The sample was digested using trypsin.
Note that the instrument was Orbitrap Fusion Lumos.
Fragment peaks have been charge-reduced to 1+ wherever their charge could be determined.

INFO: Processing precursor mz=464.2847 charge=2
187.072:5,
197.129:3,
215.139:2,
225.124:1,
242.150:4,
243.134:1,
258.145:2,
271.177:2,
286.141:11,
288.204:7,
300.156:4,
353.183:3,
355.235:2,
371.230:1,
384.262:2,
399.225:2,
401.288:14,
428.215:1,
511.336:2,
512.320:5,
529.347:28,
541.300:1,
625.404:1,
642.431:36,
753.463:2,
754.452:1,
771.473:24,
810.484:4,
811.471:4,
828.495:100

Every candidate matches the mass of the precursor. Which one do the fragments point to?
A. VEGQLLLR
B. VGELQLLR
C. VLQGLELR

(B)

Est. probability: 99%
Ion assignments: 288.204 y_2+; 401.288 y_3+; 529.347 y_4+; 642.431 y_5+; 771.473 y_6+; 828.495 y_7+; 286.141 b_3+; 399.225 b_4+; 271.177 y_2-NH3+; 384.262 y_3-NH3+; 511.336 y_4-H2O+; 512.320 y_4-NH3+; 625.404 y_5-NH3+; 754.452 y_6-NH3+; 810.484 y_7-H2O+; 811.471 y_7-NH3+; 258.145 a_3+; 371.230 a_4+; 187.072 int GE; 215.139 int EL-CO; 225.124 int EL-H2O; 242.150 int LQ; 243.134 int EL; 300.156 int GEL; 355.235 int LQL; 428.215 int GELQ